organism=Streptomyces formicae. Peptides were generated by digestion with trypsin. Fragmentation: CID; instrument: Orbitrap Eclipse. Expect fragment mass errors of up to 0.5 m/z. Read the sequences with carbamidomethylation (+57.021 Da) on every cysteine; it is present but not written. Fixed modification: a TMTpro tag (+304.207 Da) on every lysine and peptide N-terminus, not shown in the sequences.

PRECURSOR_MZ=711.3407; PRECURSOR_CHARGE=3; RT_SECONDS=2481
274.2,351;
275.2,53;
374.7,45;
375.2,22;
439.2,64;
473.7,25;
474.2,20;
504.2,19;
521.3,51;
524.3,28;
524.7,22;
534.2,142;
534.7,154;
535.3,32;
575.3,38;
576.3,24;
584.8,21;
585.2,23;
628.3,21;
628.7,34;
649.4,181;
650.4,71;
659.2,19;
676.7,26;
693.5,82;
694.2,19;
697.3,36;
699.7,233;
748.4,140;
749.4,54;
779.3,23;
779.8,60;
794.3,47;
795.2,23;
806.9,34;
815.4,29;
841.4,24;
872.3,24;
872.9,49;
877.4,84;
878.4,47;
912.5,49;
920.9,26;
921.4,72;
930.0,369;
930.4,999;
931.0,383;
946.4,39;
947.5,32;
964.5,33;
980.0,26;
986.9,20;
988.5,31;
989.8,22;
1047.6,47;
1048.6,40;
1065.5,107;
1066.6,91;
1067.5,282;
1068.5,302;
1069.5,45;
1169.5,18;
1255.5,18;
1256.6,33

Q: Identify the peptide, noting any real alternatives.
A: TDGAVESTPEEHADDVR
Assignment confidence: 0.99

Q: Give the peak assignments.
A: b15²⁺ at 930.0, y2 at 274.2, y9 at 1067.5, b4 at 649.4, y9²⁺ at 534.7, b5 at 748.4, b8 at 1065.5, b8 M+1 at 1066.6, b6 at 877.4, b4 M+1 at 650.4, b5 M+1 at 749.4, b2 at 521.3, b6 M+1 at 878.4, b8-H2O at 1047.6, b7-H2O at 946.4, y5 at 575.3, b7 at 964.5, b14²⁺ at 872.3, y7 at 841.4, b12²⁺ at 779.3, y11²⁺ at 628.3, y10²⁺ at 584.8, y4 at 504.2, y11 at 1255.5

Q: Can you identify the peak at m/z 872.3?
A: The annotation at m/z 872.3 is b14²⁺, which stands for the first 14 residues (TDGAVESTPEEHAD), charge 2+.

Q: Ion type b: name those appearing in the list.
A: b2, b4, b5, b6, b7, b8, b12, b14 and b15.